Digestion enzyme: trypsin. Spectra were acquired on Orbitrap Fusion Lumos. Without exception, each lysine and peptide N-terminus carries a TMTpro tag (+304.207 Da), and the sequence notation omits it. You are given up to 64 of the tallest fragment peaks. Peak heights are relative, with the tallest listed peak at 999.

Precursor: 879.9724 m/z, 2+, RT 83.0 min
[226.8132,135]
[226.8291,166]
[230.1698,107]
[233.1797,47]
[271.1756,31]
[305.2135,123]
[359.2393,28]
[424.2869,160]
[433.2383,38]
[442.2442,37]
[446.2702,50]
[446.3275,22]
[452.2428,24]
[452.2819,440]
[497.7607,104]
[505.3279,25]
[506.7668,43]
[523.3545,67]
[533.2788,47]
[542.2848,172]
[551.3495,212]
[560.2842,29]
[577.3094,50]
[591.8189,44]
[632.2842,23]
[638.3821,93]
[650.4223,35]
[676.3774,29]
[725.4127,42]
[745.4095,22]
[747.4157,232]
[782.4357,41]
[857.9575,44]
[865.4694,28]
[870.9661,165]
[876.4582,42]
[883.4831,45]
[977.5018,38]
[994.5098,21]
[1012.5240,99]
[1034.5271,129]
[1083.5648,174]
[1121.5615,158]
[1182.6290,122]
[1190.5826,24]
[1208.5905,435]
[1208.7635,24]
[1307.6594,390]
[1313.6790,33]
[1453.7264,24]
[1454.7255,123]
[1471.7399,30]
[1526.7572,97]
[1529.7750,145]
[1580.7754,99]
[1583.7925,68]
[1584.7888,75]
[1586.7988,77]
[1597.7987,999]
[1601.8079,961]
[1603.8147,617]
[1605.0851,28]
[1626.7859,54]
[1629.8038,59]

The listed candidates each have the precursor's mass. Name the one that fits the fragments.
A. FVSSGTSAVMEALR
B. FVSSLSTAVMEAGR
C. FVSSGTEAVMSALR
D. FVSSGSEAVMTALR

Answer: C

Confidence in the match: 99%
Interpreted peaks:
452.2819 b1
1208.5905 y12
1307.6594 y13
747.4157 y7
551.3495 b2
1083.5648 b8
870.9661 precursor-H2O^2
424.2869 a1
1121.5615 y11
1034.5271 y10
305.2135 tag ion
1182.6290 b9
1012.5240 b7
638.3821 b3
523.3545 a2
446.2702 y4
577.3094 y5
883.4831 b6
876.4582 y8
725.4127 b4
782.4357 b5
977.5018 y9
1313.6790 b10
271.1756 y2-NH3
1471.7399 b12
676.3774 y6
560.2842 y5-NH3
865.4694 b6-H2O
359.2393 y3
1453.7264 b12-H2O
1190.5826 y12-H2O
994.5098 b7-H2O